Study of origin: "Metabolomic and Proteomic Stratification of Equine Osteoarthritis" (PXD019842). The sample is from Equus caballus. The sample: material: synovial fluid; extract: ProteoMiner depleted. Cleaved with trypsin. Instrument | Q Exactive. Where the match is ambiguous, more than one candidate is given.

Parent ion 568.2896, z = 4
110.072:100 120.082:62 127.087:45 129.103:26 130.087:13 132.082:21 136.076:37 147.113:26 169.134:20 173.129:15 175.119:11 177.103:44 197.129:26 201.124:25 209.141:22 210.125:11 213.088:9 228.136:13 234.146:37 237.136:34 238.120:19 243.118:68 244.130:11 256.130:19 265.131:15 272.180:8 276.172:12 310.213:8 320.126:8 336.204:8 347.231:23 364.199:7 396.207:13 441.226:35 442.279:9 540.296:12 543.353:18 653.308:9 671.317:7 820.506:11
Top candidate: (+57.02)-FVHVPDTFDGHFDGVPVISK (speculative, 30%); or FVH(+57.02)VPDTFDGHFDGVPVISK (speculative, 10%); or other (tentative, 60%)
Measured neutral mass: 2269.129 Da
Fragment ions (best match):
110.072	imm. H
120.082	imm. F
129.103	y1-H2O
130.087	y1-NH3
147.113	y1
169.134	internal-VP-CO
173.129	internal-IS-CO
177.103	a1
197.129	internal-VP
201.124	internal-IS
209.141	internal-VH-CO
213.088	internal-PD
234.146	y2
237.136	internal-VH
272.180	y5++
276.172	a2
310.213	internal-PVI
320.126	internal-FDG
336.204	internal-VHV
347.231	y3
441.226	b3
540.296	b4
543.353	y5